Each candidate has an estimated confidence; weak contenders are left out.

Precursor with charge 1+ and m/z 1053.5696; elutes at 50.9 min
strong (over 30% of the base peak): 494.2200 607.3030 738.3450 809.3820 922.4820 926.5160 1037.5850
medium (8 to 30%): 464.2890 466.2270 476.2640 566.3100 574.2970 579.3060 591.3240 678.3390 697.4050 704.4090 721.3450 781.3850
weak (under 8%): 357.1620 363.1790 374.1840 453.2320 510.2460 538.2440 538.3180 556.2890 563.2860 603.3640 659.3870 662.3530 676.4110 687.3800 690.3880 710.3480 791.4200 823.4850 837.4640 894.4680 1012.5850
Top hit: MPQHIMAIL
Probability correct: 99%
PTMs: none
Theoretical neutral mass: 1052.5511 Da
Matched intensity: 51%
Cleavages seen: 5 of 8
Protein: Serine palmitoyltransferase small subunit A (SPTSSA, Q969W0)
Neutral mass: 1052.562 Da
Order not fixed by the main ion series: M1-Q3
Identified fragments: 357.1620 [b3] | 363.1790 [PQH internal] | 453.2320 [HIMA internal] | 466.2270 [a4] | 476.2640 [PQHI internal] | 494.2200 [b4] | 510.2460 [QHIM internal] | 579.3060 [a5] | 607.3030 [b5] | 678.3390 [PQHIMA internal] | 697.4050 [y6] | 710.3480 [a6] | 738.3450 [b6] | 781.3850 [a7] | 809.3820 [b7]

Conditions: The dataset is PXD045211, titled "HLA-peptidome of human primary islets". This one is from Homo sapiens. Experimental condition: material: pancreatic islets; clinical group: non-diabetic donor; treatment: none (untreated); extract: HLA class I-bound peptides (W6/32 immunoprecipitation). The analysis was done without digesting the sample with a protease. MS/MS acquired on timsTOF SCP.